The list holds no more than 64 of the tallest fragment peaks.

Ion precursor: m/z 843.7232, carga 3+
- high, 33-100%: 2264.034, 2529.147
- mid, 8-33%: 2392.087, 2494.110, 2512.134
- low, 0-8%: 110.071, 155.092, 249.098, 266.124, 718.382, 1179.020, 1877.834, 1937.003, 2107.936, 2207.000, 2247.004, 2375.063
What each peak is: 718.382 y(6), 1877.834 y(17), 2107.936 y(19), 2207.000 y(20), 2264.034 y(21), 2392.087 y(22), 266.124 b(2), 2247.004 y(21)-NH3, 2375.063 y(22)-NH3, 249.098 b(2)-NH3, 2529.147 prec, 110.071 Imm-H
Matches:
  HQGVMVGMGQKDSYVGDEAQSKR, carrying a sodium ion in place of a proton (+21.982 Da) at an undetermined site, probability 40%
Neutral mass: 2528.148 Da

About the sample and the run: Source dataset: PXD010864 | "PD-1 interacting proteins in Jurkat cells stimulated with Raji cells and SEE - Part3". Organism(s): Homo sapiens. The digest was prepared with trypsin. Which instrument? Orbitrap Fusion Lumos. These are deconvoluted peaks, so an ion of higher charge, the precursor included, can appear at its 1+ m/z.